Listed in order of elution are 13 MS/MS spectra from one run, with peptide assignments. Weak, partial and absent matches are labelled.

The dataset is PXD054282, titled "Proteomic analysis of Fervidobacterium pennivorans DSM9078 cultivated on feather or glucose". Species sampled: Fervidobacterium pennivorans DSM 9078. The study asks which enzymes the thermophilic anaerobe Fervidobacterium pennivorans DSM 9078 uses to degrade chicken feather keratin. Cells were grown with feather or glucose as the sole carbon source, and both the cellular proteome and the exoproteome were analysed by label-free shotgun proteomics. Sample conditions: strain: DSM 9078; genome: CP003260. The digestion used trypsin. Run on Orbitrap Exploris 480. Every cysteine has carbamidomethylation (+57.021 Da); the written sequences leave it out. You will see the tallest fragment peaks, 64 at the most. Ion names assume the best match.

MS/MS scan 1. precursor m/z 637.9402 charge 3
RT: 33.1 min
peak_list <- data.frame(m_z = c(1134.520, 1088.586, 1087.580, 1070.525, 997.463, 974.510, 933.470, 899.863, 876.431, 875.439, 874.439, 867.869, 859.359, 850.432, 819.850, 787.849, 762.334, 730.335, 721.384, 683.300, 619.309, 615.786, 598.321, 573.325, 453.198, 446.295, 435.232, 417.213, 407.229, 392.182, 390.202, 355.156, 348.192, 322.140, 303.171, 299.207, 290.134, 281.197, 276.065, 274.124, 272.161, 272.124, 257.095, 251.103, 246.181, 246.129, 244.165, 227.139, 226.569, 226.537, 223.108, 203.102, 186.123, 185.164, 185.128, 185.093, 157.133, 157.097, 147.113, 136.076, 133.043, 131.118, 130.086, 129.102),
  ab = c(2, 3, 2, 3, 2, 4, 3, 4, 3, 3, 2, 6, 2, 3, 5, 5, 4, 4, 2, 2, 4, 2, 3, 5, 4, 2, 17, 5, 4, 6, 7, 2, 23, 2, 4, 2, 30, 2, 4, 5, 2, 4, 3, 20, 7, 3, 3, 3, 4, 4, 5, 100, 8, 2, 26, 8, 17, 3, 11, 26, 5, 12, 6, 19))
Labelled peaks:
- y(1) +K, 147.113
- y(2) +V, 246.181
- y(4) +SL, 446.295
- y(7) +GSM, 721.384
- y(8) +E, 850.432
- y(9) +M(+15.99), 997.463
- y(10) +H, 1134.520
- y(12)^2 +AC, 683.300
- y(14)^2 +GT, 762.334
- y(15)^2 +D, 819.850
- y(16)^2 +C, 899.863
- b(2) +IC, 274.124
- y(1)-H2O, 129.102
- y(1)-NH3, 130.086
- y(9)-CH4SO, 933.470
- y(10)-CH4SO, 1070.525
- y(14)-CH4SO^2, 730.335
- y(15)-CH4SO^2, 787.849
- y(16)-CH4SO^2, 867.869
- a(2), 246.129
- imm C(cam), 133.043
Interpretation: ICDGTACHM(+15.99)EGSMSLVK (prob. 90%)
Monoisotopic mass: 1910.7995 Da
Intensity explained: 21%
Cleavages seen: 11 of 16
From protein: NADH-quinone oxidoreductase, E subunit (Ferpe_0860, H9UBT1)

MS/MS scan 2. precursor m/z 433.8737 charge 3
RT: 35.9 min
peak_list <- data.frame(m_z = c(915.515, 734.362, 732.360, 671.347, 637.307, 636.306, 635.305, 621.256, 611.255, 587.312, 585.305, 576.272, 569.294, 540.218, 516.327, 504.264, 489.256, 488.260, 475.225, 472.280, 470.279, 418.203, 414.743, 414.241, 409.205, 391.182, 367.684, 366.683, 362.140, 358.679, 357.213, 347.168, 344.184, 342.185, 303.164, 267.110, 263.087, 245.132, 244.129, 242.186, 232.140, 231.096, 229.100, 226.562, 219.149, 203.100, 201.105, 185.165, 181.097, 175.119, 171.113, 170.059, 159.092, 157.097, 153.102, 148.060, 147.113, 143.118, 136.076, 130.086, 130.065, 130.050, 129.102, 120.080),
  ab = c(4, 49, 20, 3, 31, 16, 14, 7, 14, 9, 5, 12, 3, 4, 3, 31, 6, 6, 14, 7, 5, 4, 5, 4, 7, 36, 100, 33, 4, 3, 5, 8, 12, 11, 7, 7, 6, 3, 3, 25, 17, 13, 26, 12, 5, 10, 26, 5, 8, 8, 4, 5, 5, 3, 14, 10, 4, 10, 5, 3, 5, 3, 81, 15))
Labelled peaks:
- y(1) +R, 175.119
- y(2) +G, 232.140
- y(3) +N(+0.98), 347.168
- y(4) +A, 418.203
- y(5) +G, 475.225
- y(6) +T, 576.272
- b(2) +HE, 267.110
- b(4) +SW, 540.218
- b(5) +A, 611.255
- y(7)-H2O, 671.347
- imm W, 159.092
Interpretation: HESWALTGAN(+0.98)GR (prob. 90%)
Monoisotopic mass: 1298.6004 Da
Intensity explained: 11%
Cleavages seen: 9 of 11
From protein: 2-oxoacid:ferredoxin oxidoreductase, alpha subunit (Ferpe_0349, H9UAE7)

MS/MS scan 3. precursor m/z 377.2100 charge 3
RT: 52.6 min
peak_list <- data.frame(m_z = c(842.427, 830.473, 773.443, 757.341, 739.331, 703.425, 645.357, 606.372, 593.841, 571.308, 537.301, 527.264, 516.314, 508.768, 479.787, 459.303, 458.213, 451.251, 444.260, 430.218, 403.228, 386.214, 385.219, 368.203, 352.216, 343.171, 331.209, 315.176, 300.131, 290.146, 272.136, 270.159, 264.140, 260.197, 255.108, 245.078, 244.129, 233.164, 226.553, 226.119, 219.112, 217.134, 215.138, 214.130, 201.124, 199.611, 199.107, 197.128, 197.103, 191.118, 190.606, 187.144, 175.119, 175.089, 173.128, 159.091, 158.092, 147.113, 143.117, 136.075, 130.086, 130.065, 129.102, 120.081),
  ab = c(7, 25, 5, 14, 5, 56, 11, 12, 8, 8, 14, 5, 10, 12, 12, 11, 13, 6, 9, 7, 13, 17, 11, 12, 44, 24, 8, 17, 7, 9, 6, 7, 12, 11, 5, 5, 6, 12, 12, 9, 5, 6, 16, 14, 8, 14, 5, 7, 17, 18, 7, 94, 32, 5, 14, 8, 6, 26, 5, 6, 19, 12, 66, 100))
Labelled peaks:
- y(1) +K, 147.113
- y(2) +L, 260.197
- y(6)^2, 451.251
- y(7)^2 +D, 508.768
- b(3) +LDR, 385.219
- y(1)-H2O, 129.102
- y(1)-NH3, 130.086
- y(3)-H2O, 444.260
- a(2), 201.124
- imm W, 159.091
Interpretation: LDRWPW(+15.99)LK (prob. 35%); or LDRW(+15.99)PWLK (prob. 5%)
Localization is not certain.

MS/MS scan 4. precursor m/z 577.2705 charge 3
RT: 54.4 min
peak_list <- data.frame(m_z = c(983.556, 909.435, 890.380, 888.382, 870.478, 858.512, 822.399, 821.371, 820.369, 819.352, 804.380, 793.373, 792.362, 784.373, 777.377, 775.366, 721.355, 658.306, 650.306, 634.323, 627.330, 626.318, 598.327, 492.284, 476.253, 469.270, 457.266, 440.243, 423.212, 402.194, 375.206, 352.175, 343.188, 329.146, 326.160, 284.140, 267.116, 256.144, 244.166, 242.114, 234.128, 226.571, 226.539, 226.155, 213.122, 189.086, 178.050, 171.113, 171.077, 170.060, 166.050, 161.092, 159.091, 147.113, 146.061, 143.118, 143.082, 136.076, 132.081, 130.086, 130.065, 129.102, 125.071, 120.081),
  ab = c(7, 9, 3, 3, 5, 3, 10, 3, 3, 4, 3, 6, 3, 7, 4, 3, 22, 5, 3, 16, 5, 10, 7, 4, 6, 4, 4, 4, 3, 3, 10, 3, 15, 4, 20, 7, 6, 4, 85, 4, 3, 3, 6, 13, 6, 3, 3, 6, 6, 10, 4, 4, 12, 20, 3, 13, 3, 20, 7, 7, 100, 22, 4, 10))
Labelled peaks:
- y(1) +K, 147.113
- y(2) +P, 244.166
- y(3) +M, 375.206
- y(4) +T, 476.253
- y(6) +GT, 634.323
- y(7) +S, 721.355
- y(8) +T, 822.399
- y(9) +S, 909.435
- b(2) +WR, 343.188
- b(3) +P, 440.243
- b(4) +W(+31.99), 658.306
- b(5) +Y, 821.371
- y(1)-H2O, 129.102
- y(1)-NH3, 130.086
- y(2)-H2O, 226.155
- y(7)-H2O^2, 352.175
- b(2)-NH3, 326.160
- b(3)-NH3, 423.212
- a(5), 793.373
- internal ST-CO, 161.092
- internal ST-H2O, 171.077
- internal ST, 189.086
- imm Y, 136.076
- imm W, 159.091
Interpretation: WRPW(+31.99)YSTSGTTMPK (prob. 85%)
Monoisotopic mass: 1728.7930 Da
Intensity explained: 52%
Cleavages seen: 11 of 13
From protein: Uncharacterized protein (Ferpe_1343, H9UD27)

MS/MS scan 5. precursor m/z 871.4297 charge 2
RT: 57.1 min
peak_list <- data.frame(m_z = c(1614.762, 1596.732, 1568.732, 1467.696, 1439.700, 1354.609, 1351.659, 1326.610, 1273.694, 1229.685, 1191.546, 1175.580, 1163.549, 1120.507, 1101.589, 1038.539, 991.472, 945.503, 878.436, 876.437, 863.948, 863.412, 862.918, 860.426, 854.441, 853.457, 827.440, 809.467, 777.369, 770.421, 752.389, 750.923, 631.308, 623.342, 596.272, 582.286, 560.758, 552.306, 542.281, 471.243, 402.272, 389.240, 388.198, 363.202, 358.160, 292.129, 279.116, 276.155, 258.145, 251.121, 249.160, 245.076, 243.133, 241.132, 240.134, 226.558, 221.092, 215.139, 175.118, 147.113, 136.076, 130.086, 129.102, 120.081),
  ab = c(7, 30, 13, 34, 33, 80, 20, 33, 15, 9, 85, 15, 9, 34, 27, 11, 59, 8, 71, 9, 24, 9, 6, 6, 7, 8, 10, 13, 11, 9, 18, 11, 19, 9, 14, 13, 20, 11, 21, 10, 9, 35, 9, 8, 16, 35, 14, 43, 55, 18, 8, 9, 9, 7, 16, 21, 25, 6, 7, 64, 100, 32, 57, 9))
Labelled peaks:
- y(1) +K, 147.113
- y(6), 582.286
- y(9) +PAQ, 878.436
- y(13), 1351.659
- b(2) +YG, 221.092
- b(3) +A, 292.129
- y(1)-H2O, 129.102
- y(1)-NH3, 130.086
- y(3)-H2O, 363.202
- y(9)-H2O, 860.426
- y(11)-H2O, 1175.580
- y(15)-H2O^2, 752.389
- precursor-NH3^2, 862.918
- internal VGT-H2O, 240.134
- internal VGT, 258.145
- imm Y, 136.076
- precursor-NH3^2+i, 863.412
Interpretation: YGAVGTW(+15.99)LPAQGGSAYK (prob. 40%)

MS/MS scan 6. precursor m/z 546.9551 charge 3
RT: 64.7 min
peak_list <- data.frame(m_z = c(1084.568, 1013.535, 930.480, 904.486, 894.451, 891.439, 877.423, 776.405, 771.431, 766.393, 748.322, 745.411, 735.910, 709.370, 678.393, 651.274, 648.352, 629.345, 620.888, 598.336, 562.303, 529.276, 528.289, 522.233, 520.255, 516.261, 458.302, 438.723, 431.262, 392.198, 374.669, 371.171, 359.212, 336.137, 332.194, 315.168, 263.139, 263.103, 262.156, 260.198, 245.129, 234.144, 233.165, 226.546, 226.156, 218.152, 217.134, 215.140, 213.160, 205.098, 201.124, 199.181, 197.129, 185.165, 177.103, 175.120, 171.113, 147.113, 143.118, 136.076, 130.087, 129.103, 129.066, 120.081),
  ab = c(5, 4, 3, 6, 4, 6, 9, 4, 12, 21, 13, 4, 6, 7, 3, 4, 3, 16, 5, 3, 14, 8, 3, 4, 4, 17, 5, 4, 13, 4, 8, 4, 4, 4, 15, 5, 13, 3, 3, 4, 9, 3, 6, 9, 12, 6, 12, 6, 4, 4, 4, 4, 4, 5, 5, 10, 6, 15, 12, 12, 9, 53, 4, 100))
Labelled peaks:
- y(1) +K, 147.113
- y(2) +A, 218.152
- y(3) +N, 332.194
- y(4) +V, 431.262
- y(5) +M, 562.303
- y(6) +F, 709.370
- y(7) +G, 766.393
- y(8) +Q, 894.451
- b(2) +PK, 226.156
- b(7), 745.411
- b(9) +QG, 930.480
- y(1)-H2O, 129.103
- y(1)-NH3, 130.087
- y(2)-NH3, 201.124
- y(3)-NH3, 315.168
- y(8)-NH3, 877.423
- internal GA, 129.066
- internal FG-CO, 177.103
- internal FG, 205.098
- internal PF-CO, 217.134
- internal PF, 245.129
- internal GFM, 336.137
- internal PFF, 392.198
- internal PFFGA, 520.255
- imm F, 120.081
Interpretation: PKPFFGAQGFMVNAK (prob. 99%)
Monoisotopic mass: 1637.8388 Da
Intensity explained: 57%
Cleavages seen: 9 of 14
From protein: Maltose-binding periplasmic protein (Ferpe_0984, H9UC51)

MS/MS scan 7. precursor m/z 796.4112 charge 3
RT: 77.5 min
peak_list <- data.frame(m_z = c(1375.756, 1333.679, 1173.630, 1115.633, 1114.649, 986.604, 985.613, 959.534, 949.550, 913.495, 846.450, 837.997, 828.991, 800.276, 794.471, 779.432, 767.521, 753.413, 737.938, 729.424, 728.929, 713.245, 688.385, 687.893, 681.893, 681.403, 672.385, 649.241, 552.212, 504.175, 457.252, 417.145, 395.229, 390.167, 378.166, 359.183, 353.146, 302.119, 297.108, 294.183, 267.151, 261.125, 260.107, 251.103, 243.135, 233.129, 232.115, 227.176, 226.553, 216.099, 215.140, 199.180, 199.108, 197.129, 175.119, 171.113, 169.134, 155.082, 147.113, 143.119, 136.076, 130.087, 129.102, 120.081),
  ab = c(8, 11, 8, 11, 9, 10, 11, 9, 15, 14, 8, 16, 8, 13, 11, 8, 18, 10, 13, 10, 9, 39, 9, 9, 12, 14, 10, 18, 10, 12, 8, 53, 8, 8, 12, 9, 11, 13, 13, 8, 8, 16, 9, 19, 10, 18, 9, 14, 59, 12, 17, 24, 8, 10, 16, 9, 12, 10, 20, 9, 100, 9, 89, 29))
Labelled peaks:
- y(2) +YD, 297.108
- y(6), 713.245
- y(7) +S, 800.276
- b(2) +GL, 171.113
- b(10), 949.550
- b(14)^2, 681.403
- b(15)^2 +L, 737.938
- b(16)^2 +L, 794.471
- b(17)^2 +S, 837.997
- b(14)-H2O^2, 672.385
- b(15)-H2O^2, 728.929
- b(15)-NH3^2, 729.424
- b(17)-H2O^2, 828.991
- a(2), 143.119
- internal PVP, 294.183
- internal PGM(+15.99), 302.119
- internal PVPT, 395.229
- internal PGM(+15.99)D, 417.145
- imm Y, 136.076
Interpretation: GLKGPDGKPVPTLTLLSPGM(+15.99)DYD (prob. 65%); or GLKGPDGKPVPTLTLLSP(+15.99)GMDYD (prob. 25%)
Localization is not certain.
From protein: ABC-type dipeptide transport system, periplasmic component (Ferpe_1462, H9UDD8)

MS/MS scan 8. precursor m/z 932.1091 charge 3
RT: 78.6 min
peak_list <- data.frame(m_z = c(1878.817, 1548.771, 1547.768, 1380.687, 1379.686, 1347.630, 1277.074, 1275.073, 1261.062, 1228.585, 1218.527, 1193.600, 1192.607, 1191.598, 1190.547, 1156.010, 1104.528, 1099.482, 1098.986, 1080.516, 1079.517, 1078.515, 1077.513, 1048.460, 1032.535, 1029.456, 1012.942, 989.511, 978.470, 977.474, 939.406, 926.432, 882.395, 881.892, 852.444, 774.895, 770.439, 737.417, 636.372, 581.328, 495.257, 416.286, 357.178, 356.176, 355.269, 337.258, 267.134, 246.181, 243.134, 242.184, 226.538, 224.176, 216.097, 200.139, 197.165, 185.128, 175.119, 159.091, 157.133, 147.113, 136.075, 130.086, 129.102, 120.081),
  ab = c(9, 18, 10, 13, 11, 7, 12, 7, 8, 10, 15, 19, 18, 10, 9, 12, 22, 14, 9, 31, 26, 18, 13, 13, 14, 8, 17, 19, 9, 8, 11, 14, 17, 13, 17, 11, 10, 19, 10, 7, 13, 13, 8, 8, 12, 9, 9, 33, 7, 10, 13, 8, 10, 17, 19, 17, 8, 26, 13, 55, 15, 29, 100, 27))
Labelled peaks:
- y(1) +K, 147.113
- y(2) +V, 246.181
- y(4) +GL, 416.286
- y(6) +GY, 636.372
- y(7) +T, 737.417
- y(8) +D, 852.444
- y(9) +H, 989.511
- y(9)^2, 495.257
- y(10) +D, 1104.528
- y(12) +GW, 1347.630
- y(16)^2, 881.892
- y(17)^2 +D, 939.406
- y(18)^2 +F, 1012.942
- y(19)^2 +A, 1048.460
- y(20)^2 +T, 1098.986
- y(21)^2 +N, 1156.010
- y(23)^2 +LE, 1277.074
- b(2) +KL, 242.184
- b(3) +L, 355.269
- b(7), 770.439
- b(9) +FD, 1032.535
- b(18)^2, 1029.456
- b(22)^2, 1218.527
- b(23)^2 +L, 1275.073
- y(1)-H2O, 129.102
- y(1)-NH3, 130.086
- b(2)-H2O, 224.176
- b(3)-H2O, 337.258
- b(5)-NH3, 581.328
- b(20)-H2O^2, 1099.482
- precursor-NH3^3, 926.432
- internal NT, 216.097
- internal LE, 243.134
- internal LEN, 357.178
- imm F, 120.081
- imm Y, 136.075
- imm W, 159.091
- y(16)^2+i, 882.395
Interpretation: KLLENTAFDFN(-17.03)GNGWDHDTGYGLVK (prob. 35%); or KLLENTAFDFNGN(-17.03)GWDHDTGYGLVK (prob. 35%)
Localization is not certain.

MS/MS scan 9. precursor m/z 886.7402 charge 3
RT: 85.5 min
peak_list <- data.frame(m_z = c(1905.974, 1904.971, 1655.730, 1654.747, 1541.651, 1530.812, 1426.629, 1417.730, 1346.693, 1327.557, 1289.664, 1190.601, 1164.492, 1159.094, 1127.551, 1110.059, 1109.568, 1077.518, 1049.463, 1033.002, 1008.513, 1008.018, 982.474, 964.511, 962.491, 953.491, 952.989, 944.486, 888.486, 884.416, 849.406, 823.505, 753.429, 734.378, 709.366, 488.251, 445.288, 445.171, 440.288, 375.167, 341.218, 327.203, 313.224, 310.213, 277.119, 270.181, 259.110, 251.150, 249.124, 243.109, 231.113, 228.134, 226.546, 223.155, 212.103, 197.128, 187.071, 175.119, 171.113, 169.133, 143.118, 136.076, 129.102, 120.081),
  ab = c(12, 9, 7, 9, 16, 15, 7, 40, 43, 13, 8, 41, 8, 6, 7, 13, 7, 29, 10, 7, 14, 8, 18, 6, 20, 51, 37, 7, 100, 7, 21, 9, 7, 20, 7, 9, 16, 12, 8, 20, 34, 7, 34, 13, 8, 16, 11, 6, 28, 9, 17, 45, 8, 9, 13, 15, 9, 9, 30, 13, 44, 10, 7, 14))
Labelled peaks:
- y(5), 709.366
- y(8) +QN(-17.03)D, 1049.463
- y(9) +D, 1164.492
- y(10) +Y, 1327.557
- y(11) +V, 1426.629
- y(12) +D, 1541.651
- y(13) +I, 1654.747
- y(14)^2 +L, 884.416
- y(16)^2 +PV, 982.474
- y(17)^2 +T, 1033.002
- b(2) +EF, 277.119
- y(1)-H2O, 129.102
- b(2)-H2O, 259.110
- b(4)-H2O, 445.171
- a(2), 249.124
- imm F, 120.081
- imm Y, 136.076
Interpretation: EFEGMTPVLIDVYDQN(-17.03)DNRYEK (prob. 50%); or EFEGMTPVLIDVYDQ(-17.03)NDNRYEK (prob. 20%)
Localization is not certain.

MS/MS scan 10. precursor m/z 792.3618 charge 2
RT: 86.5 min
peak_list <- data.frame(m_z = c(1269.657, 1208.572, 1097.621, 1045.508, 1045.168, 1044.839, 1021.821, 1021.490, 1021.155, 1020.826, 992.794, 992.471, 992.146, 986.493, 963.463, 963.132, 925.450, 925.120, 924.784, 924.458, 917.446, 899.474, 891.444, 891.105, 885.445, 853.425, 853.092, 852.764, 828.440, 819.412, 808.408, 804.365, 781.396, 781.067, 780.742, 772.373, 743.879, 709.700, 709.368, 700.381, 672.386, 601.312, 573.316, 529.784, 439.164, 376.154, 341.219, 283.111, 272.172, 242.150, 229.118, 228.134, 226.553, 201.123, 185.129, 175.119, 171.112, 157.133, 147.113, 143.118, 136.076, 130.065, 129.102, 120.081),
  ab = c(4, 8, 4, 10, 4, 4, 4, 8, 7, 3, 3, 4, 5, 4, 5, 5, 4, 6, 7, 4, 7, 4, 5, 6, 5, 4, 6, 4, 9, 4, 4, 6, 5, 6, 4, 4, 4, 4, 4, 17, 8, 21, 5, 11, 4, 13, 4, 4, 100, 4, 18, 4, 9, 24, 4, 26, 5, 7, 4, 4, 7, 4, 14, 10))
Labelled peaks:
- y(1) +R, 175.119
- y(2) +P, 272.172
- y(6), 804.365
- y(7) +I, 917.446
- y(8) +Q, 1045.508
- y(9) +Y, 1208.572
- b(2) +DI, 229.118
- b(3) +M(+15.99), 376.154
- a(2), 201.123
- internal QI, 242.150
- internal M(+15.99)YQ, 439.164
- imm Y, 136.076
Interpretation: DIM(+15.99)YQIW(+31.99)QADPR (prob. 85%)
Monoisotopic mass: 1582.7086 Da
Intensity explained: 43%
Cleavages seen: 7 of 11
From protein: Maltose-binding periplasmic protein (Ferpe_0984, H9UC51)

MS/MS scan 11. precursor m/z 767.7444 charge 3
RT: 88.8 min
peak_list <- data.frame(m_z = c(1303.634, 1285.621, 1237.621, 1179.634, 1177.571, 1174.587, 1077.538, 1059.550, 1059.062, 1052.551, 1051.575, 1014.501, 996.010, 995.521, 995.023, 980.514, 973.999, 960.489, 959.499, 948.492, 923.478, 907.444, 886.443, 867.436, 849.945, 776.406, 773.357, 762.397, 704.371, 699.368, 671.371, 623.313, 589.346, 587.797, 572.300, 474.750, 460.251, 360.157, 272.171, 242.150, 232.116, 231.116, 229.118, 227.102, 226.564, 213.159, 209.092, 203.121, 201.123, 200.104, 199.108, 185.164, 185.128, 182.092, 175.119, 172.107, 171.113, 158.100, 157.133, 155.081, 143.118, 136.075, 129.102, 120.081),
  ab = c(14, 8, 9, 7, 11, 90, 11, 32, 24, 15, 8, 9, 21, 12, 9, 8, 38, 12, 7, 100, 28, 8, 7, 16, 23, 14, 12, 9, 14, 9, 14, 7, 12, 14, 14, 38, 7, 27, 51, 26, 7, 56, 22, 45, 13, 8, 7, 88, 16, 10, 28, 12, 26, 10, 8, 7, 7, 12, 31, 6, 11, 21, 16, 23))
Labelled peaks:
- y(7), 699.368
- y(12), 1179.634
- y(15)^2 +SER, 776.406
- y(16)^2 +F, 849.945
- y(17)^2 +F, 923.478
- y(18)^2 +T, 973.999
- y(20)^2 +GL, 1059.062
- b(2) +AL, 185.128
- b(3) +G, 242.150
- y(1)-H2O, 129.102
- a(2), 157.133
- imm F, 120.081
Interpretation: ALGLTFFSERPGNVLTAVN(-17.03)SPK (prob. 35%)

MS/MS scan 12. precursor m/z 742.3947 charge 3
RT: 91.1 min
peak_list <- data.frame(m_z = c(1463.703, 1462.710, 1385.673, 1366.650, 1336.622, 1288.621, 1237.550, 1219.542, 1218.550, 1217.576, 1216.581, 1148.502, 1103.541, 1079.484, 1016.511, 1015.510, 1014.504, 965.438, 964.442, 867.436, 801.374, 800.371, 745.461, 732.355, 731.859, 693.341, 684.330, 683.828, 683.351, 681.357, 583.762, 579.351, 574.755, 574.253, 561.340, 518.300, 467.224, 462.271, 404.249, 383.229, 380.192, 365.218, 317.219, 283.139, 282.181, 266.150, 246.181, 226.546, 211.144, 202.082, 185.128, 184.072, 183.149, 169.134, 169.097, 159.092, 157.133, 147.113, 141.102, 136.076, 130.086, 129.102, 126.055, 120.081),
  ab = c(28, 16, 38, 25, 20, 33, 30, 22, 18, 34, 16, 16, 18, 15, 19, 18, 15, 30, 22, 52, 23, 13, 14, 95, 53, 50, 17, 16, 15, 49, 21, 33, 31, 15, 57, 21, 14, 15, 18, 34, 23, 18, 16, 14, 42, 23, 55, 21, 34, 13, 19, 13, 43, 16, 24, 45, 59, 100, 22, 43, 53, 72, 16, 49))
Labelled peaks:
- y(1) +K, 147.113
- y(2) +V, 246.181
- y(3) +A, 317.219
- y(4) +S, 404.249
- y(6) +YN, 681.357
- y(7) +W, 867.436
- y(8) +F, 1014.504
- y(13), 1462.710
- y(13)^2, 731.859
- b(2) +AI, 185.128
- b(3) +P, 282.181
- y(1)-H2O, 129.102
- y(1)-NH3, 130.086
- b(8)-H2O, 745.461
- a(2), 157.133
- internal PPA, 266.150
- internal PAN, 283.139
- internal VPPA, 365.218
- internal PPAN, 380.192
- internal PLAT, 383.229
- internal PVPPA, 462.271
- internal PLATPV, 579.351
- imm F, 120.081
- imm Y, 136.076
- imm W, 159.092
- y(8)+i, 1015.510
- y(8)+2i, 1016.511
Interpretation: AIPLATPVPPANS(-18.01)FWYNSAVK (prob. 80%)

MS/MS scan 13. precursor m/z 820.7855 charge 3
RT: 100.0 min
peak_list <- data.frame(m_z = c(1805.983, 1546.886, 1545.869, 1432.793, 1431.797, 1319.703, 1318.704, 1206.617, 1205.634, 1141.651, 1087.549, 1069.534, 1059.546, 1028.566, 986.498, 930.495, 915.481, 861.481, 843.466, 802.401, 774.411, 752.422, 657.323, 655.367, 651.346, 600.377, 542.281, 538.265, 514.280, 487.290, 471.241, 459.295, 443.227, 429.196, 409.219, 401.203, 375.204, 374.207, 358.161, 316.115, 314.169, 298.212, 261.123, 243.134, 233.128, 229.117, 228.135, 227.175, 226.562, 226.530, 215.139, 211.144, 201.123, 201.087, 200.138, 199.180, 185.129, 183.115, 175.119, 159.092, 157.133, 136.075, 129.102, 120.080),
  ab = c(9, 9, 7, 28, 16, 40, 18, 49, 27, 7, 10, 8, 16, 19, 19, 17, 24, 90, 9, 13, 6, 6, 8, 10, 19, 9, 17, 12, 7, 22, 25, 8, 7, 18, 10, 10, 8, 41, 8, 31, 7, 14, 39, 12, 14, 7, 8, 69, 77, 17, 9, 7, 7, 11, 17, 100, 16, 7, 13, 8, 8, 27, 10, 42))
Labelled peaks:
- y(1) +R, 175.119
- y(3) +AY, 409.219
- y(4) +E, 538.265
- y(5) +I, 651.346
- y(7) +PL, 861.481
- y(9) +TN(-17.03), 1059.546
- y(10) +F, 1206.617
- y(11) +L, 1319.703
- y(12) +I, 1432.793
- y(13) +I, 1545.869
- y(15) +PY, 1805.983
- b(2) +IL, 227.175
- b(3) +A, 298.212
- b(5) +ED, 542.281
- b(6) +L, 655.367
- b(7) +P, 752.422
- b(8) +Y, 915.481
- b(9) +I, 1028.566
- b(10) +I, 1141.651
- y(4)-NH3^2, 261.123
- y(6)-NH3^2, 374.207
- y(7)-H2O, 843.466
- y(8)-NH3^2, 471.241
- a(2), 199.180
- internal LA-CO, 157.133
- internal LA, 185.129
- internal AE, 201.087
- internal DL-CO, 201.123
- internal LP, 211.144
- internal IE-CO, 215.139
- internal DL, 229.117
- internal IE, 243.134
- internal LAE, 314.169
- internal AED, 316.115
- internal EDL, 358.161
- internal LAED, 429.196
- internal LPYI, 487.290
- internal PYIIL, 600.377
- imm F, 120.080
- imm Y, 136.075
Interpretation: ILAEDLPYIILFTN(-17.03)PLIEAYR (prob. 75%)